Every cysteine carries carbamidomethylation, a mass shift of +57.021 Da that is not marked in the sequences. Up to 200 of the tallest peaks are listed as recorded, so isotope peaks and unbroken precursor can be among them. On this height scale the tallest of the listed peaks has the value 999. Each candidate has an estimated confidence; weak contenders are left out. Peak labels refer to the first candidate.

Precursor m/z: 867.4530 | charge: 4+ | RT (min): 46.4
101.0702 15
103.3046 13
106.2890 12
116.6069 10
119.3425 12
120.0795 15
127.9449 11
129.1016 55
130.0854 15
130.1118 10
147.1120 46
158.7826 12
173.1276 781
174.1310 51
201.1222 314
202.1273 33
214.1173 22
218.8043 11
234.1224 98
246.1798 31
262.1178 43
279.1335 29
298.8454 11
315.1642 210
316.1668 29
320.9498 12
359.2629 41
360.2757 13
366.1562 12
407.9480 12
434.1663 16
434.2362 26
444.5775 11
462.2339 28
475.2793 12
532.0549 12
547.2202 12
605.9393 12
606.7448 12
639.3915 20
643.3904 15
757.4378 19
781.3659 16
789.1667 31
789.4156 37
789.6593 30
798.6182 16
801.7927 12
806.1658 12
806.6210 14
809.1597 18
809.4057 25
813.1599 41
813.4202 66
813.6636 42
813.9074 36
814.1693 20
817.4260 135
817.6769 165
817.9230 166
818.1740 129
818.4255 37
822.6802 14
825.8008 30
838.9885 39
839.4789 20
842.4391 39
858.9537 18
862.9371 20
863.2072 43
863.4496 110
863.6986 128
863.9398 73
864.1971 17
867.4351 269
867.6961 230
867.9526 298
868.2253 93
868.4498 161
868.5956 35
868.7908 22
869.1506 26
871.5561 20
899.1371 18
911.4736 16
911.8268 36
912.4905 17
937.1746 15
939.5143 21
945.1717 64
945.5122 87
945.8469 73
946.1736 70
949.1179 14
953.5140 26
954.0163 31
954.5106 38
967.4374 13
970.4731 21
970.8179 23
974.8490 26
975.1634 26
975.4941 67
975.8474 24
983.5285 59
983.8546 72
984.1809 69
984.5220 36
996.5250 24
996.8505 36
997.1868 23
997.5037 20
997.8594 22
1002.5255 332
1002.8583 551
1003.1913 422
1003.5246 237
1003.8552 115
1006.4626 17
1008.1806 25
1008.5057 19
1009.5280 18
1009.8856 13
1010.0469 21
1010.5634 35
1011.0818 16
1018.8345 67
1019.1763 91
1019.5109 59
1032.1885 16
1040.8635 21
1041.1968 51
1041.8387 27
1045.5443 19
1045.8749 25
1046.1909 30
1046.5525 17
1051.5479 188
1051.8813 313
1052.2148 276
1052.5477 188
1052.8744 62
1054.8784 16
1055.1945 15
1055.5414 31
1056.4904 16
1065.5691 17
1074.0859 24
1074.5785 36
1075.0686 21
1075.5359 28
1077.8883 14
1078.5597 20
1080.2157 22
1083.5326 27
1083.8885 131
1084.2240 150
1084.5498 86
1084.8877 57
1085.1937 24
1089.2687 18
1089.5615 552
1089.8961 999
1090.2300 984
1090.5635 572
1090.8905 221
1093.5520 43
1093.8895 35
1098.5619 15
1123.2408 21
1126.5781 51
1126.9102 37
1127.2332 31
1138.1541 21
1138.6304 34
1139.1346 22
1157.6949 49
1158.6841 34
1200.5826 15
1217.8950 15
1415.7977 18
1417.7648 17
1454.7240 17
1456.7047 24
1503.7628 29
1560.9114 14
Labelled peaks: 147.1120 [y1 +K], 246.1798 [y2 +V], 359.2629 [y3 +L], 871.5561 [y8], 1157.6949 [y11 +GTQ], 643.3904 [y12^2 +K], 757.4378 [y14^2 +VE], 838.9885 [y15^2 +Y], 953.5140 [y17^2 +ND], 1010.0469 [y18^2 +I], 1074.0859 [y19^2 +Q], 801.7927 [y21^3 +KK], 945.1717 [y25^3], 983.5285 [y26^3 +D], 1002.5255 [y27^3 +G], 1051.5479 [y28^3 +F], 1089.5615 [y29^3 +N], 817.4260 [y29^4], 201.1222 [b2 +TV], 315.1642 [b3 +N], 462.2339 [b4 +F], 129.1016 [y1-18], 130.0854 [y1-17], 1065.5691 [y19-17^2], 173.1276 [a2], 434.2362 [a4], 862.9371 [prec-18^4], 863.2072 [prec-17^4], 214.1173 [VN internal], 234.1224 [NF-28 internal], 262.1178 [NF internal], 434.1663 [NFGD internal], 101.0702 [Imm-Q], 120.0795 [Imm-F], 174.1310 [a2 M+1], 202.1273 [b2 M+1], 316.1668 [b3 M+1], 817.6769 [y29^4 M+1], 817.9230 [y29^4 M+2], 818.1740 [y29^4 M+3], 945.5122 [y25^3 M+1], 945.8469 [y25^3 M+2], 946.1736 [y25^3 M+3], 954.0163 [y17^2 M+1], 954.5106 [y17^2 M+2], 983.8546 [y26^3 M+1], 984.1809 [y26^3 M+2], 984.5220 [y26^3 M+3], 1002.8583 [y27^3 M+1], 1003.1913 [y27^3 M+2], 1003.5246 [y27^3 M+3], 1051.8813 [y28^3 M+1], 1052.2148 [y28^3 M+2], 1052.5477 [y28^3 M+3], 1074.5785 [y19^2 M+1], 1089.8961 [y29^3 M+1], 1090.2300 [y29^3 M+2], 1090.5635 [y29^3 M+3]
Peptide: TVNFGDTEEAKKQINDYVEKGTQGKIVDLVK (firm)
Chemical formula: C152H248N40O52 | Calculated monoisotopic mass: 3465.7991 Da | Error: -4.7 ppm | Intensity explained: 65% | Backbone bonds with an ion: 17 of 30 | Precursor neutral mass: 3465.783 Da | Order taken from the database: T1-V2, T7-A10, N15-D16, V18-E19, G21-Q23, G24-D28

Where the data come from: The sample is from Homo sapiens. Peptides were fragmented with HCD.